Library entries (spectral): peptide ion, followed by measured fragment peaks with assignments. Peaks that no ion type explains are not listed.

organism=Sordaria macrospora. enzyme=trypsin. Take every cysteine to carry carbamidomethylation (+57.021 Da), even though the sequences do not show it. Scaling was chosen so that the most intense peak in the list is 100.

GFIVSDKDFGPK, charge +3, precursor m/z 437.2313
120.081 ... 78 <F immonium>
129.102 ... 9 <y(1)-H2O>
147.113 ... 2 <y(1)>
159.113 ... 4 <int. VS-CO>
177.102 ... 100 <a(2)>
185.165 ... 45 <int. IV-CO>
187.108 ... 4 <int. VS>
205.097 ... 19 <b(2)>
213.160 ... 11 <int. IV>
226.155 ... 1 <y(2)-H2O>
244.165 ... 7 <y(2)>
301.187 ... 8 <y(3)>
318.180 ... 3 <b(3)>
346.192 ... 3 <y(6)^2>
403.704 ... 5 <y(7)^2>
446.188 ... 5 <int. SDKD>
447.221 ... 31 <y(8)^2>
448.255 ... 28 <y(4)>
487.749 ... 3 <y(9)-H2O^2>
496.755 ... 33 <y(9)^2>
553.297 ... 14 <y(10)^2>
563.281 ... 14 <y(5)>
691.378 ... 15 <y(6)>
806.409 ... 13 <y(7)>
875.421 ... 4 <y(8)-H2O>
893.432 ... 85 <y(8)>
992.501 ... 9 <y(9)>
Certainty: high

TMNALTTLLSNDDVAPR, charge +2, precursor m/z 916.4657
205.100 ... 11 <a(2)>
233.095 ... 12 <b(2)>
272.171 ... 20 <y(2)>
299.169 ... 6 <int. NAL>
343.208 ... 24 <y(3)>
347.138 ... 18 <b(3)>
400.163 ... 6 <b(4)-H2O>
418.174 ... 29 <b(4)>
442.275 ... 23 <y(4)>
513.247 ... 8 <b(5)-H2O>
531.262 ... 10 <b(5)>
557.304 ... 19 <y(5)>
614.295 ... 7 <b(6)-H2O>
672.329 ... 6 <y(6)>
715.338 ... 6 <b(7)-H2O>
786.370 ... 20 <y(7)>
828.429 ... 7 <b(8)-H2O>
873.404 ... 93 <y(8)>
986.488 ... 94 <y(9)>
1099.572 ... 44 <y(10)>
1200.620 ... 64 <y(11)>
1301.667 ... 100 <y(12)>
1414.751 ... 35 <y(13)>
Certainty: high